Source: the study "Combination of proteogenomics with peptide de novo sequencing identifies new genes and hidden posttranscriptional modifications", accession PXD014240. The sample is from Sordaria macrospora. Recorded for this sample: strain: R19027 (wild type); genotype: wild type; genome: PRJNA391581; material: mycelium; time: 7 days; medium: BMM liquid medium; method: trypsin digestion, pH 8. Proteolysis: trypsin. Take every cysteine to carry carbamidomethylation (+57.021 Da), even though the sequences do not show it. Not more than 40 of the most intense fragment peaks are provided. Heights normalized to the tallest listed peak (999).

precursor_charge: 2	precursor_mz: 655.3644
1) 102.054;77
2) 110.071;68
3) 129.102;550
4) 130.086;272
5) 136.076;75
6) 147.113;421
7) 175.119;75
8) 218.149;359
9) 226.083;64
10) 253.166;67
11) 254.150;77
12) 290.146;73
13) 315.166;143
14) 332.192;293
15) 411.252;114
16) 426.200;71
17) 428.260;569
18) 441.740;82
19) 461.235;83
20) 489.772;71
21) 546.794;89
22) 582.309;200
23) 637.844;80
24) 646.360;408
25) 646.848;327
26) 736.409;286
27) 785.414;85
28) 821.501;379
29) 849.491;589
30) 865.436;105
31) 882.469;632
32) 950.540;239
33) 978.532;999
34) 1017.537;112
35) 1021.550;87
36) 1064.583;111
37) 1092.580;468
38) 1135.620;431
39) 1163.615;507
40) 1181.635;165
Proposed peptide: GTIRPPGGIENAK - 0.99
PTMs: none
Formula: C56H96N18O18
Theoretical neutral mass: 1308.7150 Da
Error: -0.6 ppm
Share of listed intensity explained: 90%
From protein: Serine aminopeptidase S33 domain-containing protein (SMACR_06635, A0A8S8ZP31)
Protein positions: 220-232
Observed mass: 1308.714 Da
Order not shown by the fragments: G1-R4, P6-G8
Fragment assignments:
- 978.53: b10
- 882.47: y9
- 849.49: b9
- 428.26: b4
- 129.10: y1-H2O
- 1163.62: b12
- 1092.58: b11
- 1135.62: a12
- 147.11: y1
- 646.36: precursor-H2O²⁺
- 821.50: a9
- 218.15: y2
- 646.85: precursor-NH3²⁺
- 332.19: y3
- 736.41: b8
- 130.09: y1-NH3
- 950.54: a10
- 582.31: b12²⁺
- 315.17: y3-NH3
- 1064.58: a11
- 865.44: y9-NH3
- 546.79: b11²⁺
- 1021.55: y10-NH3
- 785.41: y8
- 461.24: y4
- 441.74: y9²⁺
- 102.05: immonium E
- 254.15: b3-H2O
- 489.77: b10²⁺